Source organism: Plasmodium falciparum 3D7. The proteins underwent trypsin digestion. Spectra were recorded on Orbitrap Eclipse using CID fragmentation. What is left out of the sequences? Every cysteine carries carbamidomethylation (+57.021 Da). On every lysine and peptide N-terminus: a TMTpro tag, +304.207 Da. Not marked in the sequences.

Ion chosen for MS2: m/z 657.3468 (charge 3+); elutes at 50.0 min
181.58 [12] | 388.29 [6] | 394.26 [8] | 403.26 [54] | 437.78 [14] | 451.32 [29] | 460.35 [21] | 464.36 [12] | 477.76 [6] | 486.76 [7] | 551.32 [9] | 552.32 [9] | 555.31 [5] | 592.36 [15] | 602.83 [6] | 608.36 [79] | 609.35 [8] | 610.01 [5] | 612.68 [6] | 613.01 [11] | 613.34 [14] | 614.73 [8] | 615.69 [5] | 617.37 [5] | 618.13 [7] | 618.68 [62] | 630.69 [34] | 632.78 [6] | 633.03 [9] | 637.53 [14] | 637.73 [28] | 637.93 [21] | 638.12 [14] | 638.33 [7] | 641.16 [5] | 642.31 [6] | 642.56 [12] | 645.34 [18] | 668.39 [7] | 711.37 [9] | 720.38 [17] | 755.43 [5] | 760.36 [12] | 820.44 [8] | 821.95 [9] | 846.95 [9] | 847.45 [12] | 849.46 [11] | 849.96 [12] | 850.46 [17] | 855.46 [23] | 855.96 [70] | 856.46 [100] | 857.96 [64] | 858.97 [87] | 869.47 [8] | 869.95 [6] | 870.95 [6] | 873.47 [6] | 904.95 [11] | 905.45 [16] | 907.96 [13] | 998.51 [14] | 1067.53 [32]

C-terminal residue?
Lysine, symbol K.

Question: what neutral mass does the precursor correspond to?
It comes to 1969.019 Da, via (m/z − 1.00728) × 3.

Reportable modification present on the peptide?
Yes, modified as follows: phosphorylation on S7.

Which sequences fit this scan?
SYLSNES[+79.9663]PTRK
Reliability: 0.95
Close rivals: SYLSNESPT[+79.9663]RK, probability 0.05
The peaks do not settle the modification site.

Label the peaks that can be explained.
451.32 is y1, 403.26 is y4 2+, 486.76 is y5 2+, 555.31 is b2, 668.39 is b3, 755.43 is b4, 869.47 is b5, 998.51 is b6, 760.36 is b10 2+, 394.26 is y4-H2O 2+, 437.78 is y5-H3PO4 2+, 477.76 is y5-H2O 2+, 602.83 is y8-H3PO4 2+, 1067.53 is b7-H3PO4, 711.37 is b10-H3PO4 2+

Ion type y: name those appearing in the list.
y1, y4 and y5.

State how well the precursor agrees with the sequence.
Calculated m/z 657.3462 implies an error of +0.9 ppm.

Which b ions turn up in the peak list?
b2, b3, b4, b5, b6 and b10.

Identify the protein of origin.
Regulator of chromosome condensation, putative (PF3D7_0711500, C0H4M6), residues 597 to 607.